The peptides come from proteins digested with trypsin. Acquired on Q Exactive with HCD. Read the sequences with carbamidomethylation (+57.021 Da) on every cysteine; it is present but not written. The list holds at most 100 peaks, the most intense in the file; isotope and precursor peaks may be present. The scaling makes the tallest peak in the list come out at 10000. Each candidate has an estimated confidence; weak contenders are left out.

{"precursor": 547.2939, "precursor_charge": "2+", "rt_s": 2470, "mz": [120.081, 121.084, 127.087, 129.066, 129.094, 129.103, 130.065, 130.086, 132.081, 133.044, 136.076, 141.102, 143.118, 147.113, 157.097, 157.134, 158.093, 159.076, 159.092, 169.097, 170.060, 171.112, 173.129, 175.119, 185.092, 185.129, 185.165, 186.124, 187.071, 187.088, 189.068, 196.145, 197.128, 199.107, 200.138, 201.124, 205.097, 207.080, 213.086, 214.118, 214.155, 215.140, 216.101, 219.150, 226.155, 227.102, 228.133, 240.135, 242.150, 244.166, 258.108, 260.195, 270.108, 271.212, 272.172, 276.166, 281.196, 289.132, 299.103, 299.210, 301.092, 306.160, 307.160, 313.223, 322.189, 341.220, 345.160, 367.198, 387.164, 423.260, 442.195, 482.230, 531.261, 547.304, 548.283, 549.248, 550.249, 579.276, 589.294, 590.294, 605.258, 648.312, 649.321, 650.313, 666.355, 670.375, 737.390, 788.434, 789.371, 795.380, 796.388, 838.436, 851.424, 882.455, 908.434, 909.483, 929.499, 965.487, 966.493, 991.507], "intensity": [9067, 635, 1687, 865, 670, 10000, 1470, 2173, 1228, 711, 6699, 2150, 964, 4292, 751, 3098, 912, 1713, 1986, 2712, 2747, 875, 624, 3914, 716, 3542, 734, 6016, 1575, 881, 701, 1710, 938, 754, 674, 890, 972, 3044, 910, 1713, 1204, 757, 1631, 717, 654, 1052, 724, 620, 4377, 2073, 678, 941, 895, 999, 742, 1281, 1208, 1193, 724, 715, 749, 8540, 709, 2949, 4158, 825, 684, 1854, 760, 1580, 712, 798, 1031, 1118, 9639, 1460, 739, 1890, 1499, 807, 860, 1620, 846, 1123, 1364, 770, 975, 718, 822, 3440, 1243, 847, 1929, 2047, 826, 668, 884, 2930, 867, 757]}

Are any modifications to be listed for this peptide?
Nope.

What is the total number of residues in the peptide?
Residues: 10.

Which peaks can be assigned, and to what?
120.081 -> Imm-F; 121.084 -> Imm-F+i; 158.093 -> y1-17; 169.097 -> b2-17; 175.119 -> y1; 186.124 -> b2; 228.133 -> internal-VAG; 271.212 -> a3; 281.196 -> b3-18; 289.132 -> y2-17; 299.210 -> b3; 306.160 -> y2; 549.248 -> y5; 550.249 -> y5+i; 648.312 -> y6; 649.321 -> y6+i; 788.434 -> b8; 795.380 -> y7; 796.388 -> y7+i; 965.487 -> y9; 966.493 -> y9+i

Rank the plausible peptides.
1. KGIFVAGDMR [very high, 99%]

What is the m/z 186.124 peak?
m/z 186.124 is due to b2, that is, the first 2 residues (KG), charge 1+.

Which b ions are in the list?
b2, b3 and b8.

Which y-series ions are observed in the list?
y1, y2, y5, y6, y7 and y9.

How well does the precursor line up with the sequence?
Using the theoretical m/z of 547.2948, one obtains an error of -1.6 ppm.